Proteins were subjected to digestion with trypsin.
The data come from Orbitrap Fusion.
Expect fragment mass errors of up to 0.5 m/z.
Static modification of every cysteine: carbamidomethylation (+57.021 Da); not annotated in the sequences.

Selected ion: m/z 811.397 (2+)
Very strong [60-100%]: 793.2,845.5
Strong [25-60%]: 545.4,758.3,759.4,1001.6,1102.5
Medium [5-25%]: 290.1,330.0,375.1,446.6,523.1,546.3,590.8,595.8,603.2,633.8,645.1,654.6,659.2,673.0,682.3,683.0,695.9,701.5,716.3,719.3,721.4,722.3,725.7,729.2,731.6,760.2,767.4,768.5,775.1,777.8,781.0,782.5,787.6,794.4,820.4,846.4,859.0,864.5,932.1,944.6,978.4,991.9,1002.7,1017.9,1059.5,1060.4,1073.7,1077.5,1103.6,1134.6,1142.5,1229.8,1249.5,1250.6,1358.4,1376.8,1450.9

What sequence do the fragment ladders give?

The neutral mass calculated from the precursor m/z 811.397 and charge 2+ is 1620.779 Da.

y fragments, read from the C-terminus, starting with one water and one proton (19.018):
y(n) 375.1: +356.1 = an unresolved gap
y(n) 545.4: +170.3 = a gap that could be A + V, or G + L/I
y(n) 701.5: +156.1 = a gap that could be R, or G + V
y(n) 758.3: +56.8 = G
y(n) 845.5: +87.2 = S
y(n) 944.6: +99.1 = V
y(n) 1001.6: +57.0 = G
y(n) 1102.5: +100.9 = T
y(n) 1249.5: +147.0 = possibly F, or M(+15.99)
From the final y ion to the whole peptide (MH+): 372.3 = possibly W + W

b ions read from the N-terminal end; the starting point is a proton (1.007):
b(n) 864.5: +863.5 = an unresolved gap
b(n) 978.4: +113.9 = possibly N, or G + G
b(n) 1077.5: +99.1 = V
b(n) 1134.6: +57.1 = G
b(n) 1376.8: +242.2 = a gap that could be E + L/I, or K/Q + N
Final b -> MH+ less water: 227.0 = a gap that could be A + R, or K/Q + V, or L/I + N

b 978.4 plus y 701.5 differs from the neutral mass plus two protons by 57.1 = G
b 1134.6 plus y 375.1 differs from the neutral mass plus two protons by 113.1 = L/I
b 1376.8 plus y 375.1 differs from the neutral mass plus two protons by 129.1 = E

Partial sequence: (372.3 Da)(147.0 Da)TGVSGGVGLE(227.0 Da). L stands for leucine or isoleucine, which have the same mass.

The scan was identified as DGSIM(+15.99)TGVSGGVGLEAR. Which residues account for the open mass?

372.3 = DGSI (calculated 372.164)
147.0 = M(+15.99) (calculated 147.035)
227.0 = AR (calculated 227.138)
Peptide mass: 1620.778 Da (calculated).

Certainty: 99%
Fragment ions: 375.1 -> y3 | 545.4 -> y5 | 701.5 -> y7 | 758.3 -> y8 | 845.5 -> y9 | 944.6 -> y10 | 1001.6 -> y11 | 1102.5 -> y12 | 1249.5 -> y13 | 725.7 -> y15++ | 864.5 -> b9 | 978.4 -> b11 | 1077.5 -> b12 | 1134.6 -> b13 | 1376.8 -> b15 | 603.2 -> b6-H2O | 1059.5 -> b12-H2O | 1358.4 -> b15-H2O | 546.3 -> y5 iso1 | 1002.7 -> y11 iso1 | 1060.4 -> b12-H2O iso1 | 1103.6 -> y12 iso1 | 1250.6 -> y13 iso1